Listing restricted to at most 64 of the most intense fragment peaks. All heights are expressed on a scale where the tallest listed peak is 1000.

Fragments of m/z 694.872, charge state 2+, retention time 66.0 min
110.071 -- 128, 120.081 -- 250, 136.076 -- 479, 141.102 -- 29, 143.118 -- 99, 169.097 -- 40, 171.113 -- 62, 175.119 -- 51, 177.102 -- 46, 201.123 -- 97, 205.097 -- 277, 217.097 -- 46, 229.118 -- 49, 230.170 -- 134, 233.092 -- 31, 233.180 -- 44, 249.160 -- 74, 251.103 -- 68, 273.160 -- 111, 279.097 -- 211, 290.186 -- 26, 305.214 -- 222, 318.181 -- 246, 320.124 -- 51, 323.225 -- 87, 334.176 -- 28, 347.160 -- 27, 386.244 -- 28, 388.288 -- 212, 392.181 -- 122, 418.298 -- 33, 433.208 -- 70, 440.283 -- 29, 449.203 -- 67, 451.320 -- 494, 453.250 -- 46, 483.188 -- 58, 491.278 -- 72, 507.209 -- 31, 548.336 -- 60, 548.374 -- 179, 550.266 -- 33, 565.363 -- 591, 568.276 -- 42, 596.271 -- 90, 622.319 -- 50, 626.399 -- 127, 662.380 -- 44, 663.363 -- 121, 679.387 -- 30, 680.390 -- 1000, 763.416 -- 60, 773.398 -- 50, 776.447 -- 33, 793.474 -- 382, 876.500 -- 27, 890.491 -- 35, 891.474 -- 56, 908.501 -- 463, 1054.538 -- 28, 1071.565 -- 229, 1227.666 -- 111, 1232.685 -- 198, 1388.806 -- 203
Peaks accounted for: y1 (451.32) | y2 (565.36) | y3 (680.39) | y4 (793.47) | y5 (908.50) | y6 (1071.57) | b2 (205.10) | b3 (318.18) | b5 (596.27) | y2-NH3 (548.34) | y3-H2O (662.38) | y3-NH3 (663.36) | y4-NH3 (776.45) | y5-H2O (890.49) | y5-NH3 (891.47) | y6-NH3 (1054.54) | a2 (177.10) | a3 (290.19) | a5 (568.28) | int. GI-CO (143.12) | int. GI (171.11) | int. DI-CO (201.12) | int. DI (229.12) | int. YD-CO (251.10) | int. YD (279.10) | int. GIY (334.18) | int. IYD (392.18) | int. GIYD (449.20) | int. YDID (507.21) | immonium F (120.08) | immonium Y (136.08) | intact tag (305.21)
Leading candidate: FGIYDIDNK[+304.2071]
Conf.: firm, 99%
Molecular formula: C58[13C]7H98N12[15N]2O19
Calculated mass: 1387.7308 Da
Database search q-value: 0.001
Order not fixed by the main ion series: F1-G2

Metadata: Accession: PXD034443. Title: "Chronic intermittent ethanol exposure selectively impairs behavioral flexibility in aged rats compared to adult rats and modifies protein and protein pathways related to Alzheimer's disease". This sample is of Rattus norvegicus origin. The peptides come from proteins digested with trypsin. Instrument | Q Exactive HF.